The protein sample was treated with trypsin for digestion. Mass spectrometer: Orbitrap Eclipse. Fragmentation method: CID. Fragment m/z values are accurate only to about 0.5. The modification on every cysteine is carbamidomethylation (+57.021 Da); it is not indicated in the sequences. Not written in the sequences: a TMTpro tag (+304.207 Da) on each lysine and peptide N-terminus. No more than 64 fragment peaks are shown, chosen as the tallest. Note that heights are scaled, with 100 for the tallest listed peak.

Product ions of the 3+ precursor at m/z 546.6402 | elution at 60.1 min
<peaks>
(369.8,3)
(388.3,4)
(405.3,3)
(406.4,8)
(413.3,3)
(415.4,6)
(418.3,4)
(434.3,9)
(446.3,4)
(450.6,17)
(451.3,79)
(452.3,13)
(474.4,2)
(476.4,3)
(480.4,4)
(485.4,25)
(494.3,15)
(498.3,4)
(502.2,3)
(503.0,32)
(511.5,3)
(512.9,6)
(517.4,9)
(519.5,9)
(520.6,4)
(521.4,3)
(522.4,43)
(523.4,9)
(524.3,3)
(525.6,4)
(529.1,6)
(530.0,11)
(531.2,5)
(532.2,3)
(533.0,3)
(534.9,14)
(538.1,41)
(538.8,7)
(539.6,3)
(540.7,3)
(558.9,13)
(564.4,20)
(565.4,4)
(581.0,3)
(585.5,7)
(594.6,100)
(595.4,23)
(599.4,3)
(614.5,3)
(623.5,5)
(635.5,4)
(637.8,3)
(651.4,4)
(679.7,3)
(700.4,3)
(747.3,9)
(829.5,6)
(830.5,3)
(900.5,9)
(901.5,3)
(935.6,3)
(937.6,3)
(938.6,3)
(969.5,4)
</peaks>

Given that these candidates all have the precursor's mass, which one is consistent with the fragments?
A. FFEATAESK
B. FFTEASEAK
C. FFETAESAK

FFTEASEAK (B).

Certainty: 99%
Annotation: y1 (451.3), y2 (522.4), y3 (651.4), y4(2+) (369.8), y5(2+) (405.3), b2 (599.4), b3 (700.4), b4 (829.5), b5 (900.5), b5(2+) (450.6), b6(2+) (494.3), b7(2+) (558.9), b8(2+) (594.6), y1-NH3 (434.3), b4-H2O(2+) (406.4), b6-H2O (969.5), b6-H2O(2+) (485.4), y2 iso1 (523.4), b4 iso1 (830.5), b5 iso1 (901.5)